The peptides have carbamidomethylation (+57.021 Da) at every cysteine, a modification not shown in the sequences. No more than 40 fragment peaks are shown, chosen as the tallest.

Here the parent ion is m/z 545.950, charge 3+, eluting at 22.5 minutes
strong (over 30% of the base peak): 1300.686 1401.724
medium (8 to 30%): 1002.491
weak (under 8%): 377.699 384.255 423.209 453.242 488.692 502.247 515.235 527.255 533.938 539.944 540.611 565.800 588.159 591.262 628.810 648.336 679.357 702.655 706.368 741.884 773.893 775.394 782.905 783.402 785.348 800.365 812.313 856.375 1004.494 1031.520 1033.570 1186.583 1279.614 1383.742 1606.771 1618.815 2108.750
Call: AYTGLKPEQMDALAK [strong]
Mods: none; Elemental formula: C72H118N18O23S; Monoisotopic mass: 1634.8338 Da; Matched intensity: 70%; Bond coverage: 6 of 14; Protein: Aspartate aminotransferase (PDIGIT_LOCUS1041, A0A9W4U2J4); Position in protein: 379-393; Peptide ends: one end was not made by the enzyme
Interpreted peaks:
* 539.944 = parent-18(3+)
* 565.800 = y10(2+)
* 648.336 = y6
* 773.893 = y14-18(2+)
* 782.905 = y14(2+)
* 783.402 = y14(2+)+i
* 1002.491 = y9
* 1300.686 = y12
* 1383.742 = y13-18
* 1401.724 = y13

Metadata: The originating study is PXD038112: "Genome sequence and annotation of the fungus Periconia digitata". This one is from Periconia digitata. Sample details: strain: Y3 (CNCM I-4278); material: mycelium. enzyme=trypsin. Mass spectrometer used: timsTOF Pro.